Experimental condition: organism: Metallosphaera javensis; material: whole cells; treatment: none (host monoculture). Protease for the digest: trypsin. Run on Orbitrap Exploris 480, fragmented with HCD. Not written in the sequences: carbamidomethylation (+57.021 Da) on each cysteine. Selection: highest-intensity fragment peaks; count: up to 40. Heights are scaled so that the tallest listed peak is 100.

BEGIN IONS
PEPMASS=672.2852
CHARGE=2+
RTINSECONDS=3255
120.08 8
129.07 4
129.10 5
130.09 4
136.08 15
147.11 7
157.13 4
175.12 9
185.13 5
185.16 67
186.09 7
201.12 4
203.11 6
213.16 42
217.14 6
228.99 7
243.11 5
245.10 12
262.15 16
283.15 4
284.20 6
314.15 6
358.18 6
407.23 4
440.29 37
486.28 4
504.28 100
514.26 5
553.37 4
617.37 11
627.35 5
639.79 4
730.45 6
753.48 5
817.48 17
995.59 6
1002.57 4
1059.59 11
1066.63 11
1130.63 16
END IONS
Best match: MSM[+15.9949]EEAITEMR
Conf.: 30%
Close rivals: MSMEEAITEM[+15.9949]R (25%); M[+15.9949]SMEEAITEMR (10%)
Marked peaks (first sequence): 175.12 y1
Looks chimeric with: VLAGGQSLIPM[+15.9949]LK [z=2] - 147.11 y1 | 213.16 b2 | 284.20 b3 | 407.23 y3 | 504.28 y4 | 617.37 y5 | 730.45 y6 | 817.48 y7 | 1002.57 y9 | 1059.59 y10 | 1130.63 y11